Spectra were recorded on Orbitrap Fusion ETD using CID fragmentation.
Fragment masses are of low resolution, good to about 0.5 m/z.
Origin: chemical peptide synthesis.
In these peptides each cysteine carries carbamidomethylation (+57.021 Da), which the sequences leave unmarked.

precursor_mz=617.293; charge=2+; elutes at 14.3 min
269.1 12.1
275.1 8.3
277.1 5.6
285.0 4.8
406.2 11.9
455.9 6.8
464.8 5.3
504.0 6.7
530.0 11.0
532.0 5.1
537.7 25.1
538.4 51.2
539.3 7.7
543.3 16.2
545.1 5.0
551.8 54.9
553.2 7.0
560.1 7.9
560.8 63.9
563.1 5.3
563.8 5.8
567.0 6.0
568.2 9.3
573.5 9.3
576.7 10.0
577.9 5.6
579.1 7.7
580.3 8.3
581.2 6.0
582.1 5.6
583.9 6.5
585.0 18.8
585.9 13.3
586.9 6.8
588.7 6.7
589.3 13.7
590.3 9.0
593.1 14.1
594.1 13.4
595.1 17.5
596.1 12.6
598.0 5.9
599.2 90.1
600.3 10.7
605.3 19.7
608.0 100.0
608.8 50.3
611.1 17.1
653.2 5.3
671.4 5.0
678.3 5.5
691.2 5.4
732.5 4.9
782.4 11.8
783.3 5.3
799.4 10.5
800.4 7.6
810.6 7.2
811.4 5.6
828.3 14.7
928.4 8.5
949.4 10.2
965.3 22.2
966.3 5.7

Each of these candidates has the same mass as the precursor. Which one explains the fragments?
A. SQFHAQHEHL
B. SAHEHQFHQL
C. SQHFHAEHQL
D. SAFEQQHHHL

Which one? D, SAFEQQHHHL. b and y ions matched in the spectrum: 4 for A, 3 for B, 2 for C and 14 for D.

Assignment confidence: very strong, 99%
Assignments: 269.1 (y2+), 406.2 (y3+), 543.3 (y4+), 671.4 (y5+), 799.4 (y6+), 928.4 (y7+), 464.8 (y7++), 538.4 (y8++), 563.1 (b5+), 691.2 (b6+), 828.3 (b7+), 965.3 (b8+), 551.8 (b9++), 608.0 (p-H2O++), 966.3 (b8+ M+1)